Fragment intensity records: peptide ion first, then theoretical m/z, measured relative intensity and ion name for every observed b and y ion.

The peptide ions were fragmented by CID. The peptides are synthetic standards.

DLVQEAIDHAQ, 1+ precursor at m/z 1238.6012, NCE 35
#1 1123.574 = 16% [y10]
#2 1092.532 = 100% [b10]
#3 1021.495 = 63% [b9]
#4 1010.490 = 5% [y9]
#5 911.422 = 3% [y8]
#6 884.436 = 6% [b8]
#7 783.363 = 5% [y7]
#8 769.409 = 10% [b7]
#9 656.325 = 11% [b6]
#10 654.321 = 10% [y6]
#11 585.288 = 3% [b5]
#12 583.283 = 5% [y5]
#13 470.199 = 10% [y4]
#14 355.172 = 3% [y3]

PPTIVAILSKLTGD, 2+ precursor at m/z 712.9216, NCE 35
#1 1327.783 = 2% [y13]
#2 1234.777 = 2% [b12]
#3 1230.730 = 4% [y12]
#4 1133.729 = 9% [b11]
#5 1129.683 = 2% [y11]
#6 1020.645 = 15% [b10]
#7 1016.599 = 12% [y10]
#8 917.530 = 23% [y9]
#9 892.550 = 16% [b9]
#10 846.493 = 13% [y8]
#11 805.518 = 33% [b8]
#12 733.409 = 21% [y7]
#13 692.434 = 42% [b7]
#14 664.395 = 17% [y13++]
#15 646.403 = 100% [b13++]
#16 620.325 = 33% [y6]
#17 617.892 = 30% [b12++]
#18 615.869 = 7% [y12++]
#19 579.350 = 39% [b6]
#20 567.368 = 31% [b11++]
#21 565.345 = 10% [y11++]
#22 533.293 = 21% [y5]
#23 508.803 = 6% [y10++]
#24 508.313 = 21% [b5]
#25 459.269 = 4% [y9++]
#26 423.750 = 3% [y8++]
#27 409.245 = 15% [b4]
#28 405.198 = 7% [y4]
#29 367.208 = 3% [y7++]
#30 296.160 = 6% [b3]
#31 292.114 = 3% [y3]

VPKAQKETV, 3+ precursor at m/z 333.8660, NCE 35
#1 450.761 = 100% [y8++]
#2 441.756 = 7% [b8++]
#3 402.235 = 7% [y7++]

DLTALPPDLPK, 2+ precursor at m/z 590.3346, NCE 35
#1 951.551 = 4% [y9]
#2 936.504 = 5% [b9]
#3 850.503 = 6% [y8]
#4 779.466 = 14% [y7]
#5 666.382 = 100% [y6]
#6 569.329 = 2% [y5]
#7 532.821 = 2% [y10++]
#8 514.287 = 67% [b5]
#9 476.279 = 9% [y9++]
#10 401.203 = 8% [b4]
#11 357.250 = 1% [y3]
#12 330.166 = 4% [b3]
#13 244.166 = 2% [y2]
#14 229.118 = 2% [b2]

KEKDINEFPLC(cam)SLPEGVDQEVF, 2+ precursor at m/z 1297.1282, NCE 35
#1 1979.906 = 4% [y17]
#2 1956.974 = 8% [b17]
#3 1865.863 = 1% [y16]
#4 1857.905 = 6% [b16]
#5 1800.884 = 13% [b15]
#6 1736.820 = 17% [y15]
#7 1671.841 = 3% [b14]
#8 1589.752 = 59% [y14]
#9 1574.788 = 100% [b13]
#10 1492.699 = 2% [y13]
#11 1461.704 = 11% [b12]
#12 1379.615 = 5% [y12]
#13 1374.672 = 16% [b11]
#14 1233.081 = 5% [y21++]
#15 1219.584 = 5% [y11]
#16 1214.642 = 87% [b10]
#17 1168.559 = 4% [y20++]
#18 1165.054 = 18% [b20++]
#19 1132.552 = 14% [y10]
#20 1101.557 = 4% [b9]
#21 1100.533 = 9% [b19++]
#22 1036.504 = 13% [b18++]
#23 1019.468 = 98% [y9]
#24 1004.505 = 75% [b8]
#25 978.990 = 7% [b17++]
#26 929.456 = 2% [b16++]
#27 922.415 = 2% [y8]
#28 900.945 = 2% [b15++]
#29 857.436 = 17% [b7]
#30 836.424 = 5% [b14++]
#31 793.373 = 2% [y7]
#32 728.394 = 3% [b6]
#33 614.351 = 5% [b5]
#34 522.256 = 3% [y4]
#35 501.267 = 2% [b4]

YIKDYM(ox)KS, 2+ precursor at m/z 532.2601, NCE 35
#1 958.470 = 3% [b7]
#2 900.450 = 3% [y7]
#3 830.375 = 42% [b6]
#4 787.365 = 100% [y6]
#5 683.340 = 16% [b5]
#6 659.271 = 35% [y5]
#7 544.244 = 19% [y4]
#8 520.277 = 28% [b4]
#9 479.739 = 46% [b7++]
#10 450.728 = 15% [y7++]
#11 415.691 = 3% [b6++]
#12 405.250 = 4% [b3]
#13 394.186 = 54% [y6++]
#14 381.180 = 3% [y3]
#15 277.155 = 26% [b2]
#16 234.145 = 9% [y2]

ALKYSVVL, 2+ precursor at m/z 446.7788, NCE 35
#1 761.456 = 100% [b7]
#2 708.429 = 29% [y6]
#3 662.387 = 33% [b6]
#4 580.334 = 8% [y5]
#5 563.319 = 5% [b5]
#6 381.231 = 42% [b7++]
#7 331.697 = 2% [b6++]
#8 330.239 = 2% [y3]
#9 313.223 = 5% [b3]
#10 231.170 = 17% [y2]
#11 185.128 = 9% [b2]
#12 132.102 = 11% [y1]

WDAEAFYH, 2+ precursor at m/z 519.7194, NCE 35
#1 883.362 = 3% [b7]
#2 852.352 = 16% [y7]
#3 737.325 = 100% [y6]
#4 720.299 = 3% [b6]
#5 666.288 = 29% [y5]
#6 573.230 = 5% [b5]
#7 537.246 = 50% [y4]
#8 502.193 = 41% [b4]
#9 466.208 = 34% [y3]
#10 373.151 = 16% [b3]
#11 333.648 = 2% [y5++]
#12 319.140 = 16% [y2]
#13 302.114 = 43% [b2]
#14 156.077 = 3% [y1]

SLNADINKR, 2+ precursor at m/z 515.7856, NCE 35
#1 856.452 = 4% [b8]
#2 830.448 = 26% [y7]
#3 728.357 = 2% [b7]
#4 716.405 = 30% [y6]
#5 645.368 = 35% [y5]
#6 614.314 = 3% [b6]
#7 530.341 = 19% [y4]
#8 501.230 = 11% [b5]
#9 472.270 = 12% [y8++]
#10 428.730 = 3% [b8++]
#11 417.257 = 13% [y3]
#12 415.728 = 100% [y7++]
#13 386.203 = 5% [b4]
#14 358.706 = 28% [y6++]
#15 323.188 = 5% [y5++]
#16 315.166 = 4% [b3]
#17 303.214 = 5% [y2]
#18 265.674 = 2% [y4++]
#19 201.123 = 7% [b2]
#20 175.119 = 6% [y1]

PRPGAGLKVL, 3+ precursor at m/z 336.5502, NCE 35
#1 649.378 = 6% [b7]
#2 600.408 = 1% [y6]
#3 536.294 = 2% [b6]
#4 529.371 = 13% [y5]
#5 479.272 = 7% [b5]
#6 472.349 = 5% [y4]
#7 455.795 = 9% [y9++]
#8 438.774 = 100% [b9++]
#9 408.235 = 4% [b4]
#10 389.240 = 11% [b8++]
#11 377.745 = 44% [y8++]
#12 359.265 = 9% [y3]
#13 325.193 = 5% [b7++]
#14 300.708 = 2% [y6++]
#15 268.651 = 8% [b6++]
#16 265.189 = 6% [y5++]
#17 254.161 = 23% [b2]
#18 240.140 = 18% [b5++]
#19 236.678 = 4% [y4++]
#20 231.170 = 6% [y2]
#21 204.621 = 2% [b4++]
#22 132.102 = 15% [y1]

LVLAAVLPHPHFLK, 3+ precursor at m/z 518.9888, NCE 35
#1 721.438 = 2% [y13++]
#2 671.903 = 100% [y12++]
#3 615.361 = 20% [y11++]
#4 579.843 = 13% [y10++]
#5 544.324 = 3% [y4]
#6 494.790 = 1% [y8++]
#7 468.318 = 2% [b5]
#8 438.248 = 1% [y7++]
#9 397.281 = 2% [b4]
#10 326.244 = 3% [b3]
#11 213.160 = 10% [b2]